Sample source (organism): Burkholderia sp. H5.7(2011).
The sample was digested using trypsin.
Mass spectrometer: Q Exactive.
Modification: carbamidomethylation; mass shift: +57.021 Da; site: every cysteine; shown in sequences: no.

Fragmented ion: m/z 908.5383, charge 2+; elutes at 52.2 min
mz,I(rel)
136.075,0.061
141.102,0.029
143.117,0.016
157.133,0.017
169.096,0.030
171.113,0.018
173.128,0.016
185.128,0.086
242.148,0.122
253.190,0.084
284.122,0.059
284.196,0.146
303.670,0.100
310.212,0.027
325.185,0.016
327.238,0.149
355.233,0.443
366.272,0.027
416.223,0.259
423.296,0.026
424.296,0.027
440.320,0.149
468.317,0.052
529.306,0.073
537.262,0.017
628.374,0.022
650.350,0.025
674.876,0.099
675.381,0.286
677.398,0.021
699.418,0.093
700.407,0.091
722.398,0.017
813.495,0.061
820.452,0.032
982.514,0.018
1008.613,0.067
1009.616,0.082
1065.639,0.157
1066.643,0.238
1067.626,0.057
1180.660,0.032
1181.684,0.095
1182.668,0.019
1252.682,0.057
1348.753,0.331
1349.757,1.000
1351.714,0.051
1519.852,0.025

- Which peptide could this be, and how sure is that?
  IALGLPADGPVIAVLPGSR (98%)

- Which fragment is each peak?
  157.133,a2
185.128,b2
242.148,internal-ALG
284.122,internal-PAD
284.196,internal-LGL
310.212,internal-PVI
327.238,a4
355.233,b4
416.223,y4
440.320,a5
468.317,b5
529.306,y5
537.262,internal-PADGPV
628.374,y6
674.876,y14^2+
699.418,y7
1008.613,y10
1009.616,y10 isotope
1065.639,y11
1180.660,y12
1348.753,y14